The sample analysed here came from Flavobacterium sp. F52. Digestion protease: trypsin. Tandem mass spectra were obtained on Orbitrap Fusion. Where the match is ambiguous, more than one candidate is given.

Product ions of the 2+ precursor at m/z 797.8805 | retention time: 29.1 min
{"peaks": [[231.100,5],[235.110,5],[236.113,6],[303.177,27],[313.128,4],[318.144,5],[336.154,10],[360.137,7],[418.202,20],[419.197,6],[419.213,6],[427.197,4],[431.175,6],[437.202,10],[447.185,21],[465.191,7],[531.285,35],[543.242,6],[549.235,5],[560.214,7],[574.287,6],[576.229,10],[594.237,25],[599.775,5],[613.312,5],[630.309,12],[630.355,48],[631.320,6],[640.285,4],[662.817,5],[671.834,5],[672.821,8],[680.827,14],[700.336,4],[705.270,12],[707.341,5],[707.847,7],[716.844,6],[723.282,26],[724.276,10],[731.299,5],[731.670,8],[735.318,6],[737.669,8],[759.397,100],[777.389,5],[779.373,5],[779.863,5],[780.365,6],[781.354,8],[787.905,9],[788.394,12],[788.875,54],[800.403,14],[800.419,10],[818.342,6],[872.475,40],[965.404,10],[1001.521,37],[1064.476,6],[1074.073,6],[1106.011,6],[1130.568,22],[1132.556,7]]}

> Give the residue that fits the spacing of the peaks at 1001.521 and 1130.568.
Spacing 129.047 -> glutamate (E), residue mass 129.043.

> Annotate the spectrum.
y2 303.177
y3 418.202
y4 531.285
y5 630.355
y6 759.397
y7 872.475
y8 1001.521
y9 1130.568
y10 2+ 630.309
y11 2+ 680.827
b2 235.110
b3 336.154
b4 465.191
b5 594.237
b6 723.282
b8 965.404
b9 1064.476
y11-H2O 2+ 671.834
y12-H2O 2+ 707.341
b3-H2O 318.144
b4-H2O 447.185
b5-H2O 576.229
b6-H2O 705.270
b7-H2O 818.342
a4 437.202
precursor-H2O 2+ 788.875
internal TEE 360.137
internal ATEE 431.175
y12-H2O 2+ isotope 707.847

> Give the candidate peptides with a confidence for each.
YATEEEIEVIDQR
Assignment confidence: 0.99

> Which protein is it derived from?
Pyruvate dehydrogenase E1 component subunit alpha (acoA, A0AAC9D001, Flavobacterium anhuiense), residues 280 to 292.

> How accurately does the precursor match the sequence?
Referenced to the computed m/z of 797.8834, the error is -3.6 ppm.

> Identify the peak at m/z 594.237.
The peak at m/z 594.237 is the ion b5, which here means the first 5 residues (YATEE), charge 1+.